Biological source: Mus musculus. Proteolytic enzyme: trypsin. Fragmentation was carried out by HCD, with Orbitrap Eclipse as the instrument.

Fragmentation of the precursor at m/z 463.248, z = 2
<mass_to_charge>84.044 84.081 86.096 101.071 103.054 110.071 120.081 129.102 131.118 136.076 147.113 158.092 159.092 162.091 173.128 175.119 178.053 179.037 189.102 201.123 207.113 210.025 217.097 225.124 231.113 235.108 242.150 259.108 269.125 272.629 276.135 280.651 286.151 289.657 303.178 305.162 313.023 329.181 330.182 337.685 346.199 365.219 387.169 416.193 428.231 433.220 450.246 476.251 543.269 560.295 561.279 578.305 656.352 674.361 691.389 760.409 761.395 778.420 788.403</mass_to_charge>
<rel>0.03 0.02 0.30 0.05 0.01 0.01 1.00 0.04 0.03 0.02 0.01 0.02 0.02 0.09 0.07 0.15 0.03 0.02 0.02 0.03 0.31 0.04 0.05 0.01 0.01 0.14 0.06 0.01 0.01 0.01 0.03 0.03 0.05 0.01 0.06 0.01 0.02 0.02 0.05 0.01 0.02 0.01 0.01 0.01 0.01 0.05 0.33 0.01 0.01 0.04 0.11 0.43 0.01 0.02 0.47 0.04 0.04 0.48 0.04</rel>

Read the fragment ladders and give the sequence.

The neutral mass of the precursor (m/z 463.248, 2+) is 924.481 Da.

The y ions, taken from the C-terminus, build up from water plus a proton (19.018):
y1 175.119: +156.101 = R
y2 303.178: +128.059 = Q
y3 450.246: +147.068 = F
y4 578.305: +128.059 = Q
y5 691.389: +113.084 = L/I
y6 778.420: +87.031 = S
Delta mass, final y ion to intact peptide (MH+): 147.07 = F

Reading the b ions from the N-terminus, with a proton (1.007) as the start:
b2 235.108: +234.101 = a gap (could be A + Y, or F + S, or H + P, in either order)
b4 476.251: +241.143 = a gap (could be L/I + Q, in either order)
Between the last b ion and the whole peptide (MH+ - H2O): 431.23 = an unread stretch

The match is FSLQFQR (calculated mass 924.482 Da). The masses do not tell L from I, so that choice is not read from the ladders.

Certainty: 0.99
Explained peaks: 120.081 -> F immonium, 778.420 -> y6+, 691.389 -> y5+, 578.305 -> y4+, 450.246 -> y3+, 207.113 -> a2+, 86.096 -> L/I immonium, 175.119 -> y1+, 235.108 -> b2+, 561.279 -> y4-NH3+, 173.128 -> internal SL-CO, 303.178 -> y2+, 242.150 -> internal LQ, 217.097 -> b2-H2O+, 286.151 -> y2-NH3+, 330.182 -> b3-H2O+, 433.220 -> y3-NH3+, 101.071 -> Q immonium, 560.295 -> y4-H2O+, 760.409 -> y6-H2O+, 761.395 -> y6-NH3+, 84.044 -> Q-NH3 immonium, 201.123 -> internal SL, 276.135 -> internal QF, 674.361 -> y5-NH3+, 346.199 -> y5++, 158.092 -> y1-NH3+, 329.181 -> internal SLQ, 337.685 -> y5-NH3++, 289.657 -> y4++, 476.251 -> b4+